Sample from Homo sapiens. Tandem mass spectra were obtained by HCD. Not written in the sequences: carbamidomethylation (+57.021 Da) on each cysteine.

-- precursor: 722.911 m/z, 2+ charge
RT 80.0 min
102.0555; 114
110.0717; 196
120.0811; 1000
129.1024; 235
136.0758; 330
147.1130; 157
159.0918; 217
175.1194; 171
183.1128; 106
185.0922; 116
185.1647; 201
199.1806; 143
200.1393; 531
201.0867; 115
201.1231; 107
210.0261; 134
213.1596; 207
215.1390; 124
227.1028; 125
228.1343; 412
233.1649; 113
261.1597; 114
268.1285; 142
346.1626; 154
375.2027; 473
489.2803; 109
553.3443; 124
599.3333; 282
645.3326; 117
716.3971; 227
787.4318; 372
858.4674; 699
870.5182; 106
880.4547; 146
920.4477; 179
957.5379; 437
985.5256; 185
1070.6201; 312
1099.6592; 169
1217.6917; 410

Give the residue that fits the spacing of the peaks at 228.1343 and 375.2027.
Gap 147.0684: phenylalanine (F), residue mass 147.0684.

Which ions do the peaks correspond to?
ion	m/z
y3 +PET	346.1626
y6 +TLR	716.3971
y7 +A	787.4318
y8 +A	858.4674
y9 +V	957.5379
y10 +L	1070.6201
y11 +F	1217.6917
b2 +NI	228.1343
b3 +F	375.2027
b10	1099.6592
y1-18	102.0555
a2	200.1393
internal LV-28	185.1647
internal LV	213.1596
internal TL	215.1390
internal PE	227.1028
internal IF-28	233.1649
internal IF	261.1597
Imm-F	120.0811

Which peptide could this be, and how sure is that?
NIFLVAATLRPET, 99%